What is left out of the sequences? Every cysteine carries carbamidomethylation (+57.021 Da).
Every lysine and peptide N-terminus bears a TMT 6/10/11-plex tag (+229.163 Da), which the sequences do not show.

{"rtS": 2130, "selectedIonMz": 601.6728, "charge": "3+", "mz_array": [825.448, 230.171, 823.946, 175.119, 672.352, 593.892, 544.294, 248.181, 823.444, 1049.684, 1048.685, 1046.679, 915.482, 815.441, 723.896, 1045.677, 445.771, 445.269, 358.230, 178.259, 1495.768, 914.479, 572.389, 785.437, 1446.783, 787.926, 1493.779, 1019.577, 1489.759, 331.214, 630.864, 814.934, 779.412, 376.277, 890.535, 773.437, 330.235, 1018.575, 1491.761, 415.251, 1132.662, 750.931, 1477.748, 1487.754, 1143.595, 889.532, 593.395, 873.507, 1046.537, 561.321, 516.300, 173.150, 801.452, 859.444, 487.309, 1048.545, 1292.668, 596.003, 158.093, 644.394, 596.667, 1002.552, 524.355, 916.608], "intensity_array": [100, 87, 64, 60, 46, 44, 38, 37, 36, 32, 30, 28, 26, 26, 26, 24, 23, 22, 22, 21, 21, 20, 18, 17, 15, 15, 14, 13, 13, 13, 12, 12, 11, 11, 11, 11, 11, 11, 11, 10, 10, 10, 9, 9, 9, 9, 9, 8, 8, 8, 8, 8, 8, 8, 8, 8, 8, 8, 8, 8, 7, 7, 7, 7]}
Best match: QGEQLEVEKER (confidence 99%)
Modified residues: only the fixed ones | Theoretical neutral mass: 1801.9940 Da | Share of listed intensity explained: 35% | Backbone bonds with an ion: 8 of 10 | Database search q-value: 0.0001
Assignments: 158.09 y1-NH3, 175.12 y1, 230.17 intact tag, 330.24 a1, 331.21 y3++, 358.23 b1, 415.25 b2, 445.27 y5++, 445.77 y5++ isotope, 516.30 a3, 544.29 b3, 596.00 precursor-NH3+++, 644.39 y3-NH3, 672.35 b4, 773.44 y4-NH3, 785.44 b5, 889.53 y5, 914.48 b6, 1018.58 y6, 1019.58 y6 isotope

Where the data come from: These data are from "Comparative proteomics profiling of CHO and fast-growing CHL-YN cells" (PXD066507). The sample material stems from Cricetulus griseus. Digestion of the proteins employed trypsin. Spectra were acquired by HCD fragmentation; the instrument was Orbitrap Fusion Lumos.